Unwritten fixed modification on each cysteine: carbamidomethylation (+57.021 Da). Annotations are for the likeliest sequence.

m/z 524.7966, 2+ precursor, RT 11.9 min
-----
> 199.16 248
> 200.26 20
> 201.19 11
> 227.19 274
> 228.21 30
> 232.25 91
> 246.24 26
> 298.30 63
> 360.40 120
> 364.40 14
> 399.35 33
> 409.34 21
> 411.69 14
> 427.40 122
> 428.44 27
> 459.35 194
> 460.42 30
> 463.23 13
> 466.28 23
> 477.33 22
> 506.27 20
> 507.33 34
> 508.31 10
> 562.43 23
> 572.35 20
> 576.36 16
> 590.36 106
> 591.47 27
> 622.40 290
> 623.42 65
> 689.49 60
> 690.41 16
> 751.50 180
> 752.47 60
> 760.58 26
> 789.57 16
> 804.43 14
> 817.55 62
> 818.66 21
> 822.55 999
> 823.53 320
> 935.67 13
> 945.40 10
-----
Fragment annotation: 822.55: y7; 823.53: y7 isotope; 622.40: y5; 227.19: b2; 199.16: a2; 459.35: y4; 751.50: y6; 427.40: b4; 360.40: y3; 590.36: b5; 232.25: y2; 623.42: y5 isotope; 298.30: b3; 817.55: b7; 752.47: y6 isotope; 689.49: b6; 399.35: a4; 460.42: y4 isotope; 591.47: b5 isotope; 428.44: b4 isotope; 562.43: a5; 818.66: b7 isotope; 409.34: b4-H2O; 572.35: b5-H2O; 690.41: b6 isotope
First choice: LIAEYVQGR [very strong]
Mods: none
Formula: C47H77N13O14
Backbone bonds with an ion: 6 of 8
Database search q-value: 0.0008
Protein: Small ribosomal subunit protein eS1 (Q64FN2)
Location: 89-97
Taxon: Bombyx mori
Precursor neutral mass: 1047.579 Da
Order not fixed by the main ion series: G8-R9

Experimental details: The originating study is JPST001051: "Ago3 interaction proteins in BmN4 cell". Sample: Bombyx mori. The sample: strain: BmN4; material: cell lysate; extract: anti-Ago3 immunoprecipitate. Protease: trypsin. For these measurements the instrument was LTQ Orbitrap Velos and fragmentation was done by CID. Fragment tolerance: 0.5 m/z.